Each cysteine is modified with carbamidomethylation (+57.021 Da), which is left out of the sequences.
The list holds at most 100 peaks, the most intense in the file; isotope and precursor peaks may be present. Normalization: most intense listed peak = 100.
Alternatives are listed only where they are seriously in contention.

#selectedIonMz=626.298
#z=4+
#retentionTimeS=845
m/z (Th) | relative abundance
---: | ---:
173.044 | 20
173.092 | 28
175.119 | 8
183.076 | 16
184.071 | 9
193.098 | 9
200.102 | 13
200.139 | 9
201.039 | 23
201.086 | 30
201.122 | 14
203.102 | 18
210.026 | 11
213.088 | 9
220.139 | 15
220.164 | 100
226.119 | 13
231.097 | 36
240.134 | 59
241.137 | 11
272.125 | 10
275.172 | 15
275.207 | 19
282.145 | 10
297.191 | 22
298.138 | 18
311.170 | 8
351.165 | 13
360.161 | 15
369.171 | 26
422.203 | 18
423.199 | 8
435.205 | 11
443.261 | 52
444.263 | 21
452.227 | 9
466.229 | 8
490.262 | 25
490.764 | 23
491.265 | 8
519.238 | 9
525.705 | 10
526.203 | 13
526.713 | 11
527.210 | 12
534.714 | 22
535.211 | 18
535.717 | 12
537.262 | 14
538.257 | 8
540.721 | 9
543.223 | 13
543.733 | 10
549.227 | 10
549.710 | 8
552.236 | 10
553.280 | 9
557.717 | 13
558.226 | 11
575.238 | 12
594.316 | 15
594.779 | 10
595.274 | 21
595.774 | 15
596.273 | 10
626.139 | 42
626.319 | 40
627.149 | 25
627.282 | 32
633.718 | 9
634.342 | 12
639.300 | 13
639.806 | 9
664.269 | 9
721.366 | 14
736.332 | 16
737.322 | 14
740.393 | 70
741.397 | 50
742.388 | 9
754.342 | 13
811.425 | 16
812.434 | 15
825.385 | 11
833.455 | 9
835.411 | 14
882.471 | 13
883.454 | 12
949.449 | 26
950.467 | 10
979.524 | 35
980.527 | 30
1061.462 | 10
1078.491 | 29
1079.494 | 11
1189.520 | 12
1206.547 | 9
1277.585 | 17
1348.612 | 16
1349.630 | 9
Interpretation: QSHVTNSATEVAAQENNSTEEKK, high, 99%
PTMs: none; Molecular formula: C100H164N32O43; Calculated monoisotopic mass: 2501.1630 Da; Backbone bonds with an ion: 14 of 22; Protein match: EMP1-trafficking protein (PF3D7_1302000, Q8IEI6)
Explained peaks: 275.21 is y2, 369.17 is b7-NH3++, 435.21 is b4-NH3, 452.23 is b4, 466.23 is y8-H2O++, 519.24 is b10-H2O++, 538.26 is y20++++, 553.28 is b5, 594.78 is y10-H2O++, 595.27 is y10-NH3++, 595.77 is y10-NH3++ 13C, 596.27 is y10-NH3++ 13C2, 634.34 is y5, 639.30 is y11++, 639.81 is y11++ 13C, 721.37 is y6, 736.33 is b7-H2O, 737.32 is b7-NH3, 754.34 is b7, 825.39 is b8, 835.41 is y7, 949.45 is y8, 1061.46 is y9-NH3, 1078.49 is y9, 1079.49 is y9 13C, 1189.52 is y10-NH3, 1206.55 is y10, 1277.59 is y11, 1348.61 is y12

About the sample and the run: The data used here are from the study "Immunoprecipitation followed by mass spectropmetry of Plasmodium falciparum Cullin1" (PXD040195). The sample was prepared from Plasmodium falciparum 3D7. Recorded for this sample: material: parasite lysate (asexual erythrocytic stages); genotype: GFP-expressing control; treatment: GFP-Trap immunoprecipitation; time: asynchronous culture; medium: RPMI 1640-albumax with human erythrocytes; extract: GFP-Trap eluate, in-gel tryptic digest. Protease used: trypsin. MS instrument: Q Exactive HF | fragmentation: HCD.